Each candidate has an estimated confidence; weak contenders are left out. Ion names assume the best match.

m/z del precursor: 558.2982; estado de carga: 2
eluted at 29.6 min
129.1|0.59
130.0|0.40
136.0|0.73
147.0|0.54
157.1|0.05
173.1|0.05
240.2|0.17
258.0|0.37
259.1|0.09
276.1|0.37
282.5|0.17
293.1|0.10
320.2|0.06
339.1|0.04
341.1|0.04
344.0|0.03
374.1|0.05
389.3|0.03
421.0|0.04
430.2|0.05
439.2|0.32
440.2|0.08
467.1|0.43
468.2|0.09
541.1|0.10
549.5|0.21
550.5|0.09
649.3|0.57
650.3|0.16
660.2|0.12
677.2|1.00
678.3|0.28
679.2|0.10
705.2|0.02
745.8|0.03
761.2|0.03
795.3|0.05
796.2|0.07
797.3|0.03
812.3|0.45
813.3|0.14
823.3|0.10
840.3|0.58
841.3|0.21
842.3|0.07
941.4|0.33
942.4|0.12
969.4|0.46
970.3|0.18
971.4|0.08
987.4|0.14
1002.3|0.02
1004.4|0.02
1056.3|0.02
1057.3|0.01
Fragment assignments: 147.0 [y1 +K]; 276.1 [y2 +E]; 649.3 [y5 +PIY]; 796.2 [y6 +F]; 320.2 [b2 +RY]; 467.1 [b3 +F]; 282.5 [b4^2 +P]; 677.2 [b5 +I]; 339.1 [b5^2]; 840.3 [b6 +Y]; 969.4 [b7 +E]; 258.0 [y2-H2O]; 660.2 [b5-NH3]; 823.3 [b6-NH3]; 129.1 [a1]; 439.2 [y3 or a3]; 549.5 [parent-H2O^2]; 136.0 [immonium Y]; 468.2 [b3 M+1]; 650.3 [y5 M+1]; 678.3 [b5 M+1]; 797.3 [y6 M+1]; 841.3 [b6 M+1]; 970.3 [b7 M+1]
Suggested sequence: RYFPIYEK 0.99
PTMs: none
Calculated monoisotopic mass: 1114.5811 Da
Matched intensity: 72%
Backbone bonds with an ion: 6 of 7

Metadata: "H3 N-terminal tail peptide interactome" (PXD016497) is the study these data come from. This one is from Xenopus laevis. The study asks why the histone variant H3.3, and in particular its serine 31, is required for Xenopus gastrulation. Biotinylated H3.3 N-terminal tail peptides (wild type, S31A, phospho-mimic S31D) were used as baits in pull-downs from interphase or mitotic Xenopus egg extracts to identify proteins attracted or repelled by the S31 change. Sample details: material: egg extract; extract: biotinylated H3.3 N-terminal tail peptide pull-down, streptavidin beads. Digestion enzyme: trypsin. Setup: Orbitrap Fusion, HCD. MS2 resolution: low (0.5 m/z tolerance).